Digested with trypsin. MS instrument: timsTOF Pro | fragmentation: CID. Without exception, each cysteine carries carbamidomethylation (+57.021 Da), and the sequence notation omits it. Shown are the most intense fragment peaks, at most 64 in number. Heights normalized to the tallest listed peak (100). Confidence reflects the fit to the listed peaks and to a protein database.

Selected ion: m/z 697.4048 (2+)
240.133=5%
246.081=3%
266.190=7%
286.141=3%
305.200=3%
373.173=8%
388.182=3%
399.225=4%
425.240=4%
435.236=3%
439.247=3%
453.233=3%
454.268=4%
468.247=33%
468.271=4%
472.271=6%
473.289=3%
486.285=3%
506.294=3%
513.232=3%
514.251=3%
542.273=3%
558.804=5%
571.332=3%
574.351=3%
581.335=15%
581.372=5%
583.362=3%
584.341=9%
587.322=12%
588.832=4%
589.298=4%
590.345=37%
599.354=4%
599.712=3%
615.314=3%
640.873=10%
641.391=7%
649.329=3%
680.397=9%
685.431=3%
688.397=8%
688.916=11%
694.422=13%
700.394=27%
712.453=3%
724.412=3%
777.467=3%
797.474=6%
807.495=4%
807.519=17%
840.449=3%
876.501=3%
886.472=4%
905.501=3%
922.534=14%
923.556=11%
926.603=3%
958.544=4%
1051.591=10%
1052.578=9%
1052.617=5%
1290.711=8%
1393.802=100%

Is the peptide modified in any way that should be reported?
No.

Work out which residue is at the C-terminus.
Lysine, K.

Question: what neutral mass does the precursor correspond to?
The calculation (m/z − 1.00728) × 2 returns 1392.795 Da.

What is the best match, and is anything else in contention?
LTKEDIILYSAK
Match confidence: 99%
Competing matches: n/a

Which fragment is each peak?
* 1393.802 = parent
* 590.345 = y10++
* 468.247 = y4
* 700.394 = b6
* 581.335 = y5
* 922.534 = y8
* 694.422 = y6
* 640.873 = y11++
* 1051.591 = y9
* 688.397 = parent-H2O++
* 373.173 = internal KED
* 472.271 = b4
* 807.495 = y7
* 588.832 = b10++
* 454.268 = b4-H2O
* 905.501 = y8-NH3

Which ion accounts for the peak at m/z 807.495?
At m/z 807.495: y7, corresponding to the last 7 residues (IILYSAK), charge 1+.

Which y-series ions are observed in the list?
y4, y5, y6, y7, y8, y9, y10 and y11.

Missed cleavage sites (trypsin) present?
The enzyme failed to cut after K3, giving a count of 1.

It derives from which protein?
Ribonuclease J (RNJ, Q84W56), residues 425 to 436 (shared; other genes: 1).